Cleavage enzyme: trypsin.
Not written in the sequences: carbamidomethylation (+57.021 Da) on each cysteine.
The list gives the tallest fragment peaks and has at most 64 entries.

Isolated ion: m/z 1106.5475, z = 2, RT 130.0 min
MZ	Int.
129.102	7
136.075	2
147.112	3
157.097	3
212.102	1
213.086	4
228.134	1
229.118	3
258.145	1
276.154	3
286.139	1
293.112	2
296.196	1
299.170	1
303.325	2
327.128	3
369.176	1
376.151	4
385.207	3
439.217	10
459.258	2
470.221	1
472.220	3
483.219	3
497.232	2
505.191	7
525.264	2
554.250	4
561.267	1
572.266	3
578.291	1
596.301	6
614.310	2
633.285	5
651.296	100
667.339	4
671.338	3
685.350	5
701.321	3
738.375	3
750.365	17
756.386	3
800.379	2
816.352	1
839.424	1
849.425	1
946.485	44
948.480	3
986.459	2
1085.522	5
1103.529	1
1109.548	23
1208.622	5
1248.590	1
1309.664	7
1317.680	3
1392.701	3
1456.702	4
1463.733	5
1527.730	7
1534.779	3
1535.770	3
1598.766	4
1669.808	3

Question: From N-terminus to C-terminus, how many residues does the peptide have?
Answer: The peptide has 21 residues.

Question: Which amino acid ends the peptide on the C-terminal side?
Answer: Lysine (K).

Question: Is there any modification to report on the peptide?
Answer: Yes: deamidation on N4 and oxidation on M10.

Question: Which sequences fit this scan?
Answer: GVLN(deam)GTAAAM(ox)TVYPVVPDYEK
Estimated probability: 98%
Close rivals: n/a

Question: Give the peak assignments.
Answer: 147.112 y1, 276.154 y2, 439.217 y3, 651.296 y5, 750.365 y6, 849.425 y7, 946.485 y8, 1109.548 y9, 1208.622 y10, 1309.664 y11, 1456.702 y12, 1527.730 y13, 1598.766 y14, 1669.808 y15, 157.097 b2, 385.207 b4, 614.310 b7, 685.350 b8, 756.386 b9, 1103.529 b12, 258.145 y2-18, 633.285 y5-18, 1392.701 y12-64, 1463.733 y13-64, 1534.779 y14-64, 525.264 b6-18, 596.301 b7-18, 667.339 b8-18, 738.375 b9-18, 839.424 b10-64, 986.459 b11-18, 1085.522 b12-18, 1248.590 b13-18, 129.102 a2, 213.086 internal-PD, 229.118 internal-LN(deam), 286.139 internal-LN(deam)G, 293.112 internal-YE, 296.196 internal-PVV, 376.151 internal-PDY, 459.258 internal-VYPV, 505.191 internal-PDYE, 671.338 internal-PVVPDY, 136.075 imm. Y, 1535.770 y14-64+i

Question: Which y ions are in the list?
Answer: y1, y2, y3, y5, y6, y7, y8, y9, y10, y11, y12, y13, y14 and y15.

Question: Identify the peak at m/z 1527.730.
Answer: mz=1527.730; ion=y13; description=the last 13 residues (AMTVYPVVPDYEK), charge 1+

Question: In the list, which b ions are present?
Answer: b2, b4, b7, b8, b9 and b12.

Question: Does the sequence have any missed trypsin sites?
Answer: No.